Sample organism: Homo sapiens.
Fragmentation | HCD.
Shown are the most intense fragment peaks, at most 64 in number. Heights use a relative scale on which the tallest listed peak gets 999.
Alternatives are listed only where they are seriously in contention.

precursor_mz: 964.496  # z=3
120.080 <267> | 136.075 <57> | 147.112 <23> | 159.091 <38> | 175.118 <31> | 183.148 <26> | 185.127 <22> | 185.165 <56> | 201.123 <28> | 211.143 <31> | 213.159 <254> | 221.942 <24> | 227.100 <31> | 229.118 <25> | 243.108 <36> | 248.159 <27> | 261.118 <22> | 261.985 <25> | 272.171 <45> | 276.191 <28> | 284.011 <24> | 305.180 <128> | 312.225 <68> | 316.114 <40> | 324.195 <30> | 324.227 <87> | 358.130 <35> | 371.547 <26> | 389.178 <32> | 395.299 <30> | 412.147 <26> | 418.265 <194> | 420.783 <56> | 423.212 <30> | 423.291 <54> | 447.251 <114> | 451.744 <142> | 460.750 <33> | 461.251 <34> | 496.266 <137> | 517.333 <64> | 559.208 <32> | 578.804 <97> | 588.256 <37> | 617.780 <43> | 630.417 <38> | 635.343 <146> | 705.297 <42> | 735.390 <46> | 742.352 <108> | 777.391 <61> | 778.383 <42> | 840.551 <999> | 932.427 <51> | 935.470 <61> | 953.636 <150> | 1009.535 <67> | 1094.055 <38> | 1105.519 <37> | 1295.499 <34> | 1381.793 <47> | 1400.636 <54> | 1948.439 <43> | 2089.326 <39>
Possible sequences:
1) VLVTNGDYDQEQFADNQIPLLVIGTK picked at isotope +1 - high
Molecular formula: C129H204N32O43
Explained intensity: 56%
From protein: Rab-like protein 3 (RABL3, Q5HYI8)
Organism: Homo sapiens
Measured neutral mass: 2890.466 Da (M+1 peak)
Residues the ladder does not order: V1-L2, T4-Q10, E11-F13, A14-Q17, P19-L20
Ions assigned:
120.080 <267> = immonium F | 136.075 <57> = immonium Y | 147.112 <23> = y1+ | 159.091 <38> = unknown | 175.118 <31> = unknown | 183.148 <26> = int IP-CO | 185.127 <22> = unknown | 185.165 <56> = a2+ | 201.123 <28> = y4-NH3++ | 211.143 <31> = int IP | 213.159 <254> = b2+ | 221.942 <24> = unknown | 227.100 <31> = unknown | 229.118 <25> = unknown | 243.108 <36> = int NQ | 248.159 <27> = y2+ | 261.118 <22> = unknown | 261.985 <25> = unknown | 272.171 <45> = unknown | 276.191 <28> = unknown | 284.011 <24> = unknown | 305.180 <128> = y3+ | 312.225 <68> = b3+ | 316.114 <40> = unknown | 324.195 <30> = unknown | 324.227 <87> = int IPL | 358.130 <35> = unknown | 371.547 <26> = unknown | 389.178 <32> = unknown | 395.299 <30> = unknown | 412.147 <26> = unknown | 418.265 <194> = y4+ | 420.783 <56> = y8++ | 423.212 <30> = unknown | 423.291 <54> = unknown | 447.251 <114> = unknown | 451.744 <142> = unknown | 460.750 <33> = unknown | 461.251 <34> = unknown | 496.266 <137> = unknown | 517.333 <64> = y5+ | 559.208 <32> = unknown | 578.804 <97> = unknown | 588.256 <37> = unknown | 617.780 <43> = unknown | 630.417 <38> = y6+ | 635.343 <146> = unknown | 705.297 <42> = unknown | 735.390 <46> = unknown | 742.352 <108> = unknown | 777.391 <61> = unknown | 778.383 <42> = unknown | 840.551 <999> = y8+ | 932.427 <51> = unknown | 935.470 <61> = unknown | 953.636 <150> = y9+ | 1009.535 <67> = unknown | 1094.055 <38> = unknown | 1105.519 <37> = b10+ | 1295.499 <34> = unknown | 1381.793 <47> = y13+ | 1400.636 <54> = unknown | 1948.439 <43> = unknown | 2089.326 <39> = unknown